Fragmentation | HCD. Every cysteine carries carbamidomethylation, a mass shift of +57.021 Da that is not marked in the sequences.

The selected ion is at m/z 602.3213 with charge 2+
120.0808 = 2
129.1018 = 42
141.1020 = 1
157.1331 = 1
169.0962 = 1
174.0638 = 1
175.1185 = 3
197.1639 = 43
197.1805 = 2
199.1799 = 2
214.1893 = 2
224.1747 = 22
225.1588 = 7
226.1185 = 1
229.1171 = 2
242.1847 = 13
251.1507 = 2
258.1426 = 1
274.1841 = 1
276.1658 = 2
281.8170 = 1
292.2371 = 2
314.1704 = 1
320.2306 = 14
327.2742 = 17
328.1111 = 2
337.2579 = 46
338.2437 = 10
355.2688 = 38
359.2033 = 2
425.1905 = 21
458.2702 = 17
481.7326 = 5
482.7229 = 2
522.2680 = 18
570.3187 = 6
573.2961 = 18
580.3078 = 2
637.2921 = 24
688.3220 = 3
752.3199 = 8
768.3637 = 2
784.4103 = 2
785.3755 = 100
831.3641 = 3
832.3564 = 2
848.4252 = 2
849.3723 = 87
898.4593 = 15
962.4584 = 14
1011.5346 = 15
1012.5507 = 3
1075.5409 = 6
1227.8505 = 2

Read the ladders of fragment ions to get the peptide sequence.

With a charge of 2+, the precursor at m/z 602.3213 amounts to 1202.628 Da as a neutral molecule.

For the y series, read from the C-terminus and start from water plus a proton (19.018):
y1 175.1185: +156.1007 = R
y2 276.1658: +101.0473 = T
y4 522.2680: +246.1022 = tentatively M(+15.99) + V, order unknown
y5 637.2921: +115.0241 = D
y6 752.3199: +115.0278 = D
y7 849.3723: +97.0524 = P
y8 962.4584: +113.0861 = L/I
y9 1075.5409: +113.0825 = L/I
Between the last y ion and the whole peptide (MH+): 128.09 = K

Start at 1.007 (a proton) and follow the b series from the N-terminus:
b2 242.1847: +241.1774 = tentatively K + L/I, order unknown
b3 355.2688: +113.0841 = L/I

These steps get as far as KLLPDD<gap 246.1022>TR, leaving the gaps open. L is written for L/I.

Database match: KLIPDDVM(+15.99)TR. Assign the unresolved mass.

VM(+15.99) accounts for the 246.1022 gap (calc. 246.104).
Its calculated mass is 1202.633 Da, and the precursor gives 1202.628.

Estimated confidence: 0.99
Peaks accounted for: 175.1185 = y1+, 276.1658 = y2+, 522.2680 = y4+, 637.2921 = y5+, 752.3199 = y6+, 849.3723 = y7+, 425.1905 = y7++, 962.4584 = y8+, 481.7326 = y8++, 1075.5409 = y9+, 242.1847 = b2+, 355.2688 = b3+, 359.2033 = y3-CH4SO+, 458.2702 = y4-CH4SO+, 573.2961 = y5-CH4SO+, 688.3220 = y6-CH4SO+, 785.3755 = y7-CH4SO+, 831.3641 = y7-H2O+, 898.4593 = y8-CH4SO+, 224.1747 = b2-H2O+, 225.1588 = b2-NH3+, 337.2579 = b3-H2O+, 338.2437 = b3-NH3+, 214.1893 = a2+, 327.2742 = a3+, 570.3187 = prec-CH4SO++, 328.1111 = int(PDD)